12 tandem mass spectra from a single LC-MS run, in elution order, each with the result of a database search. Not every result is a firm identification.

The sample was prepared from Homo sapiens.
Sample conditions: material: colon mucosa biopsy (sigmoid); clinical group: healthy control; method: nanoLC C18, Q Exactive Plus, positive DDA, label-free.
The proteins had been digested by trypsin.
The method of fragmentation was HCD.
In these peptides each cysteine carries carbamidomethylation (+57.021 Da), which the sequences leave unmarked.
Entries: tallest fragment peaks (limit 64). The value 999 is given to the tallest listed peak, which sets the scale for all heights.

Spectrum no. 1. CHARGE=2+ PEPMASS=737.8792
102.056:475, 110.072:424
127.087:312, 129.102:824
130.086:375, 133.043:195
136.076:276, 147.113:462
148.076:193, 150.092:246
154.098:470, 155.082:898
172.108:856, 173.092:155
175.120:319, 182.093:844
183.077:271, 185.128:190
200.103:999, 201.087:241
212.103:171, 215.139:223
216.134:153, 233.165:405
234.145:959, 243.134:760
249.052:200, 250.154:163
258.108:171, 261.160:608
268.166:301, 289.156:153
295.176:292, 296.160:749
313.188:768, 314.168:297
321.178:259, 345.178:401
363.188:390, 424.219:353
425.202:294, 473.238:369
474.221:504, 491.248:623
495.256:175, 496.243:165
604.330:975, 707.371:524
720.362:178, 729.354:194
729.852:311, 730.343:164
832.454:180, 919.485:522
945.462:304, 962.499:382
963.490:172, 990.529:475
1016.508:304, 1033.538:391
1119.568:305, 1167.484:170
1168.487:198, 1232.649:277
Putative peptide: QALEASNR[Deamidated]IQESK
How sure: 85%
Alternatives: QALEASNRIQ[Deamidated]ESK 5%; QALEASN[Deamidated]RIQESK 5%
Localization is not certain.
Modifications: citrullination on R8
Calculated mass: 1473.7423 Da
Observed mass: 1473.744 Da
Fragment ions for the leading candidate:
102.056 → E immonium
129.102 → y1-H2O
130.086 → y1-NH3
147.113 → y1
172.108 → a2
173.092 → internal-EA-CO
182.093 → b2-H2O
183.077 → b2-NH3
185.128 → internal-AL
200.103 → b2
201.087 → internal-EA
215.139 → internal-LE-CO
216.134 → y2-H2O
234.145 → y2
243.134 → internal-LE
258.108 → internal-QE
295.176 → b3-H2O
296.160 → b3-NH3
313.188 → b3
345.178 → y3-H2O
363.188 → y3
424.219 → b4-H2O
425.202 → b4-NH3
473.238 → y4-H2O
474.221 → y4-NH3
491.248 → y4
495.256 → b5-H2O
496.243 → b5-NH3
604.330 → y5
945.462 → y8-NH3
962.499 → y8
1016.508 → y9-NH3
1033.538 → y9

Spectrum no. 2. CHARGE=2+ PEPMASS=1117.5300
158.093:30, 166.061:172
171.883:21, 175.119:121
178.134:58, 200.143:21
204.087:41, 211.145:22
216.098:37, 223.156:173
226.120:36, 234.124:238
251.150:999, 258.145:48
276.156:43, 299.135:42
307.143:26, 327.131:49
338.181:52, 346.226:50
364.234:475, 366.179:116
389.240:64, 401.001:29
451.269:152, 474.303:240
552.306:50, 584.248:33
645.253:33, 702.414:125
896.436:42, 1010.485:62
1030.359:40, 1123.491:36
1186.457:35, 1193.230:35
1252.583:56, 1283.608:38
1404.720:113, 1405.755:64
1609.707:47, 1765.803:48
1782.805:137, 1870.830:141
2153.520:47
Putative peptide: LHISPSNMTNQNTNEYLEK as its M+1 isotope
How sure: 80%
Alternatives: LHISPSN[Deamidated]MTNQNTNEYLEK 10%
The extra dalton could be deamidation or an isotope peak.
Observed mass: 2233.045 Da (M+1 peak)
Fragment ions for the leading candidate:
216.098 → internal-TN
223.156 → a2
251.150 → b2
258.145 → y2-H2O
276.156 → y2
299.135 → internal-PSN
338.181 → internal-HIS
346.226 → b3-H2O
364.234 → b3
389.240 → y3
451.269 → b4
552.306 → y4
896.436 → y7
1010.485 → y8
1252.583 → y10
1782.805 → y15

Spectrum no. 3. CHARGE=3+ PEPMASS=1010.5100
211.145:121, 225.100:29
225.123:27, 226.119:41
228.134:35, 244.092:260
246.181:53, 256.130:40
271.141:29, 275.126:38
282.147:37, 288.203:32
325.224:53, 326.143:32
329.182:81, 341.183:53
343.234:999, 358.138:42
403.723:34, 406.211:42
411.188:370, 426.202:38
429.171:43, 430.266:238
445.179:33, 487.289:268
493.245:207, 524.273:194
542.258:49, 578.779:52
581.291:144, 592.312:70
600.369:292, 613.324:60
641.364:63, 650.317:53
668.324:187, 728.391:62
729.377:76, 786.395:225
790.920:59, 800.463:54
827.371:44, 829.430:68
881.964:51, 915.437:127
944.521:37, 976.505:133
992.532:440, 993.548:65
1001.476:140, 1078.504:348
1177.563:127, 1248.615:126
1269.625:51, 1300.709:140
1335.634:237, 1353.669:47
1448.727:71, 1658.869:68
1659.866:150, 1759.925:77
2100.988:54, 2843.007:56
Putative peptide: GADINAPDKHHITPLLSAVYEGHVSCVK as its M+1 isotope
How sure: 90%
Modifications: only the fixed ones
Calculated mass: 3027.5236 Da
Observed mass: 3028.508 Da (M+1 peak)
Fragment ions:
244.092 → b3
246.181 → y2
341.183 → internal-PDK
406.211 → y3
493.245 → y4
542.258 → b6
578.779 → b11++
592.312 → y5
668.324 → y12++
729.377 → y6
786.395 → y7
790.920 → b15++
881.964 → b17-H2O++
915.437 → y8
1001.476 → b10-H2O
1078.504 → y9
1177.563 → y10
1248.615 → y11
1269.625 → b12
1335.634 → y12
1353.669 → b13-NH3
1448.727 → y13
1658.869 → y15
1659.866 → y15 isotope
1759.925 → y16

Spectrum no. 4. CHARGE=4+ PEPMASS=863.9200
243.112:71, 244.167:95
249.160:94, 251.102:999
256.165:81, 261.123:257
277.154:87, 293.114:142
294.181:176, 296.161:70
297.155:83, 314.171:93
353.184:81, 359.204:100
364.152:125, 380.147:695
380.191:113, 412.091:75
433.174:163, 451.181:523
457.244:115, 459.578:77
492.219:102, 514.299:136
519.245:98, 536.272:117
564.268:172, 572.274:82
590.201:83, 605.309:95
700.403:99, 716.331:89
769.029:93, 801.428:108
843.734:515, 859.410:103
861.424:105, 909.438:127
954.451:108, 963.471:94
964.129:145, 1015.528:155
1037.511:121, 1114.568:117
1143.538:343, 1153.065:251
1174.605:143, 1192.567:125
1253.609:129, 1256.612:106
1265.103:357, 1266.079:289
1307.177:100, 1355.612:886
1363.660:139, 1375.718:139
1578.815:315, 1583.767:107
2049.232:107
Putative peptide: SYEALYPVPQHELQQGQKPDFHCLEYFK as its M+1 isotope
How sure: 90%
Modifications: only the fixed ones
Calculated mass: 3450.6343 Da
Observed mass: 3451.651 Da (M+1 peak)
Fragment ions:
251.102 → b2
261.123 → internal-YP
277.154 → y2-NH3
293.114 → internal-YE
294.181 → y2
296.161 → internal-EAL-H2O
314.171 → internal-EAL
364.152 → internal-YEA
380.147 → b3
380.191 → internal-HEL
433.174 → b4-H2O
451.181 → b4
457.244 → y3
492.219 → internal-PQHE
536.272 → a5
564.268 → b5
572.274 → y8++
605.309 → internal-PQHEL
843.734 → y20+++
859.410 → y6
954.451 → y15-NH3++
963.471 → y23+++
1143.538 → y8
1256.612 → y20-NH3++
1265.103 → y20++
1355.612 → y10

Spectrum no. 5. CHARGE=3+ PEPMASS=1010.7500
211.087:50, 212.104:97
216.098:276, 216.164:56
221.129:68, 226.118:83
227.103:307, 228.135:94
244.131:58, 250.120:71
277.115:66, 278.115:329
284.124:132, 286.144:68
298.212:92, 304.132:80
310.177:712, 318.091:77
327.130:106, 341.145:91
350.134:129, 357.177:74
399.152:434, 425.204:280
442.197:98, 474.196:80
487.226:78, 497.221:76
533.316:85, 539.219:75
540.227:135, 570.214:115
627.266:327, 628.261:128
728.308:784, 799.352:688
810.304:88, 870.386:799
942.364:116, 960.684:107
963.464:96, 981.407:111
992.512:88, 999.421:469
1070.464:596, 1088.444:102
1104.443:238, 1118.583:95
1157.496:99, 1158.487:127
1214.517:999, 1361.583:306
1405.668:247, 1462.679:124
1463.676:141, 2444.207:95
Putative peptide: ADYPEGDGNWANYNTFGSAEAATSDDYK as its M+1 isotope
How sure: 55%
Alternatives: ADYPEGDGNWAN[Deamidated]YNTFGSAEAATSDDYK 10%; ADYPEGDGN[Deamidated]WANYNTFGSAEAATSDDYK 10%; ADYPEGDGNWANYN[Deamidated]TFGSAEAATSDDYK 10%
Observed mass: 3029.228 Da (M+1 peak)
Fragment ions for the leading candidate:
216.098 → internal-NT
226.118 → internal-AAT-H2O
227.103 → internal-PE
244.131 → internal-AAT
250.120 → internal-NY-CO
278.115 → internal-NY
284.124 → internal-PEG
310.177 → y2
318.091 → internal-SDD
350.134 → b3
399.152 → internal-PEGD
425.204 → y3
540.227 → y4
570.214 → internal-PEGDGN
627.266 → y5
728.308 → y6
799.352 → y7
870.386 → y8
981.407 → y9-H2O
999.421 → y9
1070.464 → y10
1157.496 → y11
1214.517 → y12
1361.583 → y13

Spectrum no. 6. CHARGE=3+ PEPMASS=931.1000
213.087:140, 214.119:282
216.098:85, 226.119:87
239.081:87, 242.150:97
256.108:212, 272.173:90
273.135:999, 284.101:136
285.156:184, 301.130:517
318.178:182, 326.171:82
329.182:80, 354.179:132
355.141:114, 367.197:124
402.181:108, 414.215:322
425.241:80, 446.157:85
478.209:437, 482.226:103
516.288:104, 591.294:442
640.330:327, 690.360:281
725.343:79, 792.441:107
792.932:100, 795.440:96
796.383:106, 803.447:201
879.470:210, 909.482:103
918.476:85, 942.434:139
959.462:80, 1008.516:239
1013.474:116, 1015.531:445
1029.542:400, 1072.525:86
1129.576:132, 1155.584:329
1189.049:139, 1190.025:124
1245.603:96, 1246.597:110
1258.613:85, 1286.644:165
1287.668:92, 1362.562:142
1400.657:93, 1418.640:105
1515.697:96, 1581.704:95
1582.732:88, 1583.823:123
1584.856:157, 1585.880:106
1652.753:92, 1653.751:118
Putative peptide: NWISQLQMHAYCENPDIVLCGNK as its M+1 isotope
How sure: 90%
Modifications: only the fixed ones
Calculated mass: 2789.2724 Da
Observed mass: 2790.278 Da (M+1 peak)
Fragment ions:
213.087 → internal-PD
216.098 → internal-SQ
242.150 → internal-QL
273.135 → a2
284.101 → b2-NH3
301.130 → b2
318.178 → y3
326.171 → internal-PDI
329.182 → internal-ISQ
414.215 → b3
425.241 → internal-PDIV
478.209 → y4
591.294 → y5
690.360 → y6
803.447 → y7
918.476 → y8
1015.531 → y9
1129.576 → y10
1189.049 → y20++
1245.603 → y21++
1258.613 → y11
1400.657 → y12-H2O
1418.640 → y12
1581.704 → y13
1652.753 → y14
1653.751 → y14 isotope

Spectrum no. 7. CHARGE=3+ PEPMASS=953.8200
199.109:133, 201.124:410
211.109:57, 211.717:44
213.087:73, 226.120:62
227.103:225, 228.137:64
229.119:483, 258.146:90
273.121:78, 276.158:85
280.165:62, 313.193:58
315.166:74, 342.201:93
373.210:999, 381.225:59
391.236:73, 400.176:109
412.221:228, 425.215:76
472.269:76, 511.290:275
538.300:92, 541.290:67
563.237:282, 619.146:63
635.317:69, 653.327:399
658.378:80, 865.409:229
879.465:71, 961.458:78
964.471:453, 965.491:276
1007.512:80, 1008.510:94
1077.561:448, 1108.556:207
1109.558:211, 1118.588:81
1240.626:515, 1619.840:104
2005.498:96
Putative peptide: SLSHIDPDVLYPSLNVTSFDSVVPEK as its M+1 isotope
How sure: 50%
Alternatives: SLSHIDPDVLYPSLN[Deamidated]VTSFDSVVPEK 40%
The extra dalton could be deamidation or an isotope peak.
Observed mass: 2858.438 Da (M+1 peak)
Fragment ions for the leading candidate:
199.109 → internal-PE-CO
201.124 → b2
213.087 → internal-DP
227.103 → internal-PE
228.137 → internal-LN
229.119 → internal-ID
258.146 → y2-H2O
276.158 → y2
315.166 → internal-SLN
373.210 → y3
412.221 → internal-PSLN
425.215 → b4
511.290 → internal-PSLNV
538.300 → b5
635.317 → b6-H2O
653.327 → b6
658.378 → y6
865.409 → b8
964.471 → b9
1007.512 → y9
1008.510 → y9 isotope
1077.561 → b10
1108.556 → y10
1109.558 → y10 isotope
1240.626 → b11

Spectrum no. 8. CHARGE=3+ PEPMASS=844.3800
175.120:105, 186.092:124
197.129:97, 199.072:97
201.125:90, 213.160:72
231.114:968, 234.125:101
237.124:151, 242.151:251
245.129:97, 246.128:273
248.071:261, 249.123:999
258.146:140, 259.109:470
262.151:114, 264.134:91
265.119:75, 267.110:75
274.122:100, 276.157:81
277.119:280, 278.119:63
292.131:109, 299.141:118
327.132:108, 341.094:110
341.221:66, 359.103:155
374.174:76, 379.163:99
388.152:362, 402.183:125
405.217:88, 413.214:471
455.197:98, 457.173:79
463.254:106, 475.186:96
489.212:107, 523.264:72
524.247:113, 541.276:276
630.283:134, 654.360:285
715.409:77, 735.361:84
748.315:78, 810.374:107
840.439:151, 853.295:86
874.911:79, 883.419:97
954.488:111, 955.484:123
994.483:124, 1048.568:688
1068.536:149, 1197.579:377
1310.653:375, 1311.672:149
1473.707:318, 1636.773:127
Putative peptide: EFESCIQ[Deamidated]YYLENNWLQHEK
How sure: 90%
Alternatives: EFESCIQYYLENNWLQHEK as its M+1 isotope 10%
The extra dalton could be deamidation or an isotope peak.
Modifications: deamidation on Q7
Calculated mass: 2530.1111 Da
Observed mass: 2530.118 Da
Fragment ions for the leading candidate:
242.151 → internal-LQ
246.128 → internal-CI-CO
248.071 → internal-SC
249.123 → a2
258.146 → y2-H2O
259.109 → b2-H2O
267.110 → internal-HE
274.122 → internal-CI
276.157 → y2
277.119 → b2
388.152 → b3-H2O
413.214 → y3
475.186 → b4-H2O
523.264 → y4-H2O
524.247 → y4-NH3
541.276 → y4
654.360 → y5
810.374 → y12-NH3++
840.439 → y6
874.911 → y13-NH3++
883.419 → y13++
954.488 → y7
955.484 → y7 isotope
1068.536 → y8
1197.579 → y9
1310.653 → y10
1473.707 → y11
1636.773 → y12

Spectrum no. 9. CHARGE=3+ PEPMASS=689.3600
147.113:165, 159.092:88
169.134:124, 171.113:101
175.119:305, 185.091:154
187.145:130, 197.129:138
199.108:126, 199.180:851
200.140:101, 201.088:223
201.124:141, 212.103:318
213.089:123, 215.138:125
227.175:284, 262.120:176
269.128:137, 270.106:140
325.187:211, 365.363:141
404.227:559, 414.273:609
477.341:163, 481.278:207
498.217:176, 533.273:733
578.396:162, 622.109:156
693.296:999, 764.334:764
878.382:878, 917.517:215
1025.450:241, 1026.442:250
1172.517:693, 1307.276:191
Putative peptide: LISPNLGVVFFNACEAASR as its M+1 isotope
How sure: 90%
Modifications: only the fixed ones
Calculated mass: 2064.0462 Da
Observed mass: 2065.058 Da (M+1 peak)
Fragment ions:
171.113 → internal-LG
175.119 → y1
185.091 → internal-SP
199.180 → a2
201.088 → internal-EA
201.124 → internal-IS
212.103 → internal-PN
227.175 → b2
262.120 → internal-FN
325.187 → internal-PNL
404.227 → y4
481.278 → internal-PNLGV
533.273 → y5
693.296 → y6
764.334 → y7
878.382 → y8
1025.450 → y9
1172.517 → y10

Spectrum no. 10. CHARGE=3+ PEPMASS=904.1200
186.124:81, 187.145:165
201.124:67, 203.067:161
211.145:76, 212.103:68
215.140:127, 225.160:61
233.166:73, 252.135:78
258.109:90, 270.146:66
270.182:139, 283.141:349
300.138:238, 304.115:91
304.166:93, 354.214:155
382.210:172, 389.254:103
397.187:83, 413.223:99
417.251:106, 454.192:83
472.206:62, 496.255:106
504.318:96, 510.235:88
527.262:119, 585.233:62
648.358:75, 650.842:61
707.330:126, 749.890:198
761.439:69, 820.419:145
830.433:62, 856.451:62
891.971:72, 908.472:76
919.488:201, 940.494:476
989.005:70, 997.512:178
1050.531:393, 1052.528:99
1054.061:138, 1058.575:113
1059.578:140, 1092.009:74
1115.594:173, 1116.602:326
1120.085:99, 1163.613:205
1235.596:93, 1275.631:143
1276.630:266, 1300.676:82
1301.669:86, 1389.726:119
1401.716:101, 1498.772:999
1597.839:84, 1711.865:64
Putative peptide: SDTPAMLNPANVPTHLMVLCCVLR as its M+1 isotope
How sure: 90%
Modifications: only the fixed ones
Calculated mass: 2708.3271 Da
Observed mass: 2709.338 Da (M+1 peak)
Fragment ions:
203.067 → b2
212.103 → internal-NP
252.135 → internal-TPA-H2O
270.146 → internal-TPA
283.141 → internal-NPA
300.138 → internal-PAM
304.115 → b3
382.210 → internal-PANV
397.187 → internal-NPAN
413.223 → internal-PAML
454.192 → b5-H2O
472.206 → b5
527.262 → internal-PAMLN
585.233 → b6-H2O
650.842 → y10++
707.330 → y5
749.890 → y12++
820.419 → y6
856.451 → y14++
891.971 → y15++
919.488 → y7
940.494 → y16++
989.005 → y17-NH3++
997.512 → y17++
1050.531 → y8
1054.061 → y18++
1163.613 → y9
1300.676 → y10
1301.669 → y10 isotope
1401.716 → y11
1498.772 → y12
1597.839 → y13
1711.865 → y14

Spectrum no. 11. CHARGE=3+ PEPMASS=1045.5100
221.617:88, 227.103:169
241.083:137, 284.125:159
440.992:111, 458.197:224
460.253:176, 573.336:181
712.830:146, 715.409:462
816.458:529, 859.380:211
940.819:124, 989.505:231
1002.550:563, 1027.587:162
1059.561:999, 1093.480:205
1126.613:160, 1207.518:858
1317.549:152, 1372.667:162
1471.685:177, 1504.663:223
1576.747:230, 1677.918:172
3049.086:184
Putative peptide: REGDVAACYANPSLAQEELGWTAALGLDR as its M+1 isotope
How sure: 90%
Modifications: only the fixed ones
Calculated mass: 3132.4935 Da
Observed mass: 3133.508 Da (M+1 peak)
Fragment ions:
458.197 → b4
460.253 → y4
573.336 → y5
715.409 → y7
816.458 → y8
859.380 → b8
1002.550 → y9
1059.561 → y10
1093.480 → b10
1207.518 → b11
1471.685 → b28-NH3++

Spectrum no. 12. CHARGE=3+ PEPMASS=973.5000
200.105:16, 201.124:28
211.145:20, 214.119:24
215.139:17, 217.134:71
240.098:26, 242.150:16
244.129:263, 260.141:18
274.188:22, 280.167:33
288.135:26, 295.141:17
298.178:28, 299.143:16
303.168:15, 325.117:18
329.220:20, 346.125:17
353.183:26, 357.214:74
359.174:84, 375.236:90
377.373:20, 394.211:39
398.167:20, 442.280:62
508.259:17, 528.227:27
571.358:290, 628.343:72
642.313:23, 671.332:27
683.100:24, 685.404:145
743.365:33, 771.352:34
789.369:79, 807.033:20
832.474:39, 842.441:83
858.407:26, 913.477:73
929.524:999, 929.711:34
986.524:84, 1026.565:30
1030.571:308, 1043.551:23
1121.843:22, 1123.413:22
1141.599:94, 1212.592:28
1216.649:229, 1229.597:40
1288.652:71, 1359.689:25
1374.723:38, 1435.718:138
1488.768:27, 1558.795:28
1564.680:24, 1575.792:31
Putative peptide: SGVISDTELQQALSNGTWTPFNPVTVR as its M+1 isotope
How sure: 90%
Modifications: none
Calculated mass: 2916.4618 Da
Observed mass: 2917.478 Da (M+1 peak)
Fragment ions:
200.105 → internal-QA
201.124 → internal-IS
242.150 → internal-LQ
244.129 → b3
260.141 → internal-TW-CO
274.188 → y2
280.167 → internal-PVT-H2O
288.135 → internal-TW
298.178 → internal-PVT
329.220 → a4
346.125 → internal-DTE
357.214 → b4
359.174 → internal-PFN
375.236 → y3
571.358 → y5
642.313 → b7-H2O
685.404 → y6
771.352 → b8-H2O
789.369 → b8
832.474 → y7
929.524 → y8
1030.571 → y9
1216.649 → y10
1229.597 → b12
1374.723 → y12
1488.768 → y13
1575.792 → y14